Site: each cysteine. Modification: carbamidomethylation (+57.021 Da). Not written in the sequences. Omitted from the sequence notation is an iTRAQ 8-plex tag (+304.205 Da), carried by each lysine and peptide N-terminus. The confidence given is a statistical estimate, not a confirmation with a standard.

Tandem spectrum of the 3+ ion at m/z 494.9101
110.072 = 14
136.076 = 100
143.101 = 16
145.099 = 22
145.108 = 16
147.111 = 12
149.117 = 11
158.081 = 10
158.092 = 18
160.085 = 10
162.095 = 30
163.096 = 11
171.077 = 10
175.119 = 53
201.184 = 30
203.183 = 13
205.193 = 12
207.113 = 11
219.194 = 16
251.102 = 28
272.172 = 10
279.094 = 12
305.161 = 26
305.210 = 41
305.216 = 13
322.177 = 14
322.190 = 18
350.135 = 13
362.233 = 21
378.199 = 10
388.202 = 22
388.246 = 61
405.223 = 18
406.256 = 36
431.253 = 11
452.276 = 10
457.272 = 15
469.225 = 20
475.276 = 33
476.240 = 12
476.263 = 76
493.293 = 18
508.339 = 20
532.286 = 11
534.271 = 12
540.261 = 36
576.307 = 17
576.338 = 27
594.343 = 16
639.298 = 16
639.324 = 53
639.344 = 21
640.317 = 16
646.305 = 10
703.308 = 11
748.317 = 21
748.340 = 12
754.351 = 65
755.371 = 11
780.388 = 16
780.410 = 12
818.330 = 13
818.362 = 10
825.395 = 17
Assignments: 175.12: y1 +R, 322.19: y2 +F, 469.23: y3 +M[Oxidation], 540.26: y4 +A, 818.36: y6 +DY, 406.26: b1 +T, 493.29: b2 +S, 594.34: b3 +T, 780.41: b5 +AD, 158.09: y1-NH3, 305.16: y2-NH3, 405.22: y3-CH4SO, 476.26: y4-CH4SO, 639.32: y5-CH4SO, 754.35: y6-CH4SO, 825.40: y7-CH4SO, 475.28: b2-H2O, 576.34: b3-H2O, 350.14: internal ADY, 136.08: Imm-Y, 305.22: tag ion
Putative IDs:
1. TSTADYAM[Oxidation]FR	99%
Mods: oxidation on M8; Explained intensity: 49%; Cleavages seen: 9 of 9; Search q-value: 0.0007; Organism: Felis catus

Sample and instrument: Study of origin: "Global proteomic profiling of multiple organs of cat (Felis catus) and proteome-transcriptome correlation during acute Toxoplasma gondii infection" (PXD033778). Taxonomy: Felis catus. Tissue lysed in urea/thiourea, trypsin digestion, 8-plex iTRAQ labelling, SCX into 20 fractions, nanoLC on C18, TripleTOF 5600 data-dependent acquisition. Sample details: time: 7 days post-infection. The proteins underwent trypsin digestion. MS/MS acquired on TripleTOF 5600.